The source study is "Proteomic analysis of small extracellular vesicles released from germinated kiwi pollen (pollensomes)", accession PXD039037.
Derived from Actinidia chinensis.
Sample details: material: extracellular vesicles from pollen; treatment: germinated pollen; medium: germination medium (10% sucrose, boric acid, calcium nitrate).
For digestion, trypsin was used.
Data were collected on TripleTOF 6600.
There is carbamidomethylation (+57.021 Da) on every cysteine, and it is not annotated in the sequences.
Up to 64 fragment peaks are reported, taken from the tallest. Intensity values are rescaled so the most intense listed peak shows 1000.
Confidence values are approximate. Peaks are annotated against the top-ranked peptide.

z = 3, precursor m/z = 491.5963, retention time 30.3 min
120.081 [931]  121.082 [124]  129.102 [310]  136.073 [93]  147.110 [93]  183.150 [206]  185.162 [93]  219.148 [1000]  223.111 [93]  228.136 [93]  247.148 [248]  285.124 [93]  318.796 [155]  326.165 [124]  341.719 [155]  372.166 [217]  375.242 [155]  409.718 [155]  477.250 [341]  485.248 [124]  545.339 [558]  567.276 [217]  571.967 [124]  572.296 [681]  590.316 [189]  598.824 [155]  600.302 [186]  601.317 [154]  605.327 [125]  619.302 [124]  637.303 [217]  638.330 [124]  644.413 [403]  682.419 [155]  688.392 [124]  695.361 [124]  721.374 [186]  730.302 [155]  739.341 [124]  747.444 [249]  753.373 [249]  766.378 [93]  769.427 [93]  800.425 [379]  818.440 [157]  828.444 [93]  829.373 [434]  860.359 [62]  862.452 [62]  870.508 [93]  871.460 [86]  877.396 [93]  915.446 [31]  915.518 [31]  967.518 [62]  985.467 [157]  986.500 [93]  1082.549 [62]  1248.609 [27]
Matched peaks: 136.073: Y immonium; 375.242: y3; 545.339: y5; 644.413: y6; 730.302: b6; 829.373: b7; 985.467: b9
ID: YPNEEPVVGITVR
Chance of being right: 0.90
PTMs: none; Chemical formula: C66H105N17O21; Explained intensity: 17%; Bond coverage: 5 of 12